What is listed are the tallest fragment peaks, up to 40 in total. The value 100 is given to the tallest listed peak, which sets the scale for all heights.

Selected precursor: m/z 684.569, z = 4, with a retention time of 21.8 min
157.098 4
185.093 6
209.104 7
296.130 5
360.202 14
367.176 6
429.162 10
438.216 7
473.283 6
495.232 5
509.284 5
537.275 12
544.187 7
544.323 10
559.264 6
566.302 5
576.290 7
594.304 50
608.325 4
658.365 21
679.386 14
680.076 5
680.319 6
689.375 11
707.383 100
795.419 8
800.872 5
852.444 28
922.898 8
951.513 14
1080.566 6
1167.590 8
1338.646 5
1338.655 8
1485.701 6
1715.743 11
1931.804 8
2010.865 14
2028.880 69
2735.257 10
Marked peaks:
* 360.202 = y_4
* 473.283 = y_5
* 544.323 = y_6
* 658.365 = y_7
* 795.419 = y_8
* 852.444 = y_9
* 951.513 = y_10
* 1080.566 = y_11
* 1167.590 = y_12
* 1338.655 = y_14
* 1485.701 = y_15
* 800.872 = y_16++
* 1715.743 = y_17
* 922.898 = y_18++
* 1931.804 = y_19
* 2028.880 = y_20
* 209.104 = b_2
* 367.176 = b_4
* 438.216 = b_5
* 537.275 = b_6
* 594.304 = b_7
* 707.383 = b_8
* 2010.865 = y_20-H2O
* 576.290 = b_7-H2O
* 689.375 = b_8-H2O
* 559.264 = b_12-H2O++
* 509.284 = a_6
* 566.302 = a_7
* 680.076 = prec-H2O++++
* 680.319 = prec-NH3++++
* 2735.257 = prec
* 157.098 = int. VG
* 185.093 = int. PS
* 429.162 = int. PSED
* 544.187 = int. PSEDD
Matches:
#1 AHGTAVGLPSEDDM[Oxidation]GNSEVGHNALGAGR: 98%
Chemical formula: C110H175N37O43S | Calculated monoisotopic mass: 2734.2365 Da | Bonds covered: 21 of 27 | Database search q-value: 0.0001 | Neutral mass: 2734.247 Da | Order taken from the database: A1-H2, G3-T4, G15-N16, G25-R28

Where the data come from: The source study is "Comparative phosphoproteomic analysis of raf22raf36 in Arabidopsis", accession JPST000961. Organism of origin: Arabidopsis thaliana. Protein digestion was performed with trypsin. Instrument: TripleTOF 5600.